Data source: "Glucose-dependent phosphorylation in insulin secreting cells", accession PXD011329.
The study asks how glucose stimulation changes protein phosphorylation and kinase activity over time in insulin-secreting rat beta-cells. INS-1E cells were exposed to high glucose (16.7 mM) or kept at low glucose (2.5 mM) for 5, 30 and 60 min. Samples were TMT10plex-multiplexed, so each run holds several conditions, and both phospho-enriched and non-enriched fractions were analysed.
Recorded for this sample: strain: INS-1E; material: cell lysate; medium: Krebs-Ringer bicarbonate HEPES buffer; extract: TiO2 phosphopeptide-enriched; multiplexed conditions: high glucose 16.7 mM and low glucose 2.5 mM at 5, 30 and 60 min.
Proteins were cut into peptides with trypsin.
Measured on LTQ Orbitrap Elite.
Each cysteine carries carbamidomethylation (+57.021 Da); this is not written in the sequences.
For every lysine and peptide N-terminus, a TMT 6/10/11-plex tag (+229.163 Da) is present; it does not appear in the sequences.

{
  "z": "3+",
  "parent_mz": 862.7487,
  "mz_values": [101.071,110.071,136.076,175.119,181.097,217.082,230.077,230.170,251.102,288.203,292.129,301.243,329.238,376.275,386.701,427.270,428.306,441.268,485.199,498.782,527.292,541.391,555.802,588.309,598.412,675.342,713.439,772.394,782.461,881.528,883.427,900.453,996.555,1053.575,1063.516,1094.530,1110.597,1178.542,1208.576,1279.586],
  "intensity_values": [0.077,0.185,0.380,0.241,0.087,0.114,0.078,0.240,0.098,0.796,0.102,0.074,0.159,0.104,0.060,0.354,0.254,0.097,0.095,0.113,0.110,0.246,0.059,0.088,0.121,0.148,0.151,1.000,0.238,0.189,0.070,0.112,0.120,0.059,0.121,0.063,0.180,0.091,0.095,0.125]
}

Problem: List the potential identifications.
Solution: VVLGDS[Phospho]VDGGVTDYQPSGGADIR (confidence 99%)

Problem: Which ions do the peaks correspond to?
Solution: 101.071 immonium Q, 136.076 immonium Y, 175.119 y1, 217.082 int. TD, 230.077 int. DGG, 230.170 whole tag, 288.203 y2, 292.129 int. YQ, 301.243 a1, 329.238 b1, 386.701 y8 2+, 428.306 b2, 485.199 int. PSGGAD, 541.391 b3, 588.309 y6, 598.412 b4, 675.342 y7, 713.439 b5, 772.394 y8, 782.461 b6-H3PO4, 881.528 b7-H3PO4, 883.427 y9-NH3, 900.453 y9, 996.555 b8-H3PO4, 1053.575 b9-H3PO4, 1063.516 y10, 1094.530 b8, 1110.597 b10-H3PO4, 1178.542 y11, 1208.576 b10, 1279.586 y12

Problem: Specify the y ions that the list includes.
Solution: y1, y2, y6, y7, y8, y9, y10, y11 and y12.

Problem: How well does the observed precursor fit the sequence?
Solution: m/z (calc) = 862.7477; error = +1.1 ppm.